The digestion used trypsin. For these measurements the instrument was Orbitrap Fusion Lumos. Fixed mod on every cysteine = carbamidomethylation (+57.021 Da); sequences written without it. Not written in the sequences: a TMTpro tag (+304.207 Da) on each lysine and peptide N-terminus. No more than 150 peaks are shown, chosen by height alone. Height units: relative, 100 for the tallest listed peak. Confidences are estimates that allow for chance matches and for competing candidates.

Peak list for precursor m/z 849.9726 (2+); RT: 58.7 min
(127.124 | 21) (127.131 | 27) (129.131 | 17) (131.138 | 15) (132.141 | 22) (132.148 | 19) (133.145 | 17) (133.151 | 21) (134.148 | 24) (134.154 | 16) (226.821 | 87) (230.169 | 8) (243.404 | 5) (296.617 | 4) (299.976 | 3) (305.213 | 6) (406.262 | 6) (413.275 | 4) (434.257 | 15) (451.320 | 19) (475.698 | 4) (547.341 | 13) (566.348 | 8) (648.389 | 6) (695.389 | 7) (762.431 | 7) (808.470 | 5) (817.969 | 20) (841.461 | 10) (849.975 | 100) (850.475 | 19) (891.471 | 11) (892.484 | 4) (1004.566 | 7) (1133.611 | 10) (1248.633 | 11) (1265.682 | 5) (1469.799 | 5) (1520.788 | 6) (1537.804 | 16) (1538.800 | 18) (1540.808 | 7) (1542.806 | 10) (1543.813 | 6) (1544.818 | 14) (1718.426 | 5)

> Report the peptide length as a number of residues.
A total of 9 residues.

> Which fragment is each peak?
y1 +K = 451.320, y2 +D = 566.348, y3 +E = 695.389, y4 +I = 808.470, y8 = 1265.682, b1 +E = 434.257, b2 +I = 547.341, b3 +T = 648.389, b4 +N = 762.431, b5 +E = 891.471, b6 +I = 1004.566, b7 +E = 1133.611, b8 +D = 1248.633, a1 = 406.262, p-NH3^2+ = 841.461, p^2+ = 849.975, intact tag = 305.213, tag reporter = 127.124, tag reporter = 127.131, tag reporter = 129.131, tag reporter = 131.138, tag reporter = 132.141, tag reporter = 132.148, tag reporter = 133.145, tag reporter = 133.151, tag reporter = 134.148, tag reporter = 134.154, p^2+ isotope = 850.475

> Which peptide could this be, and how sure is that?
EITNEIEDK (0.99)

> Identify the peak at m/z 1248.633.
The signal at m/z 1248.633 is annotated b8: the first 8 residues (EITNEIED), charge 1+.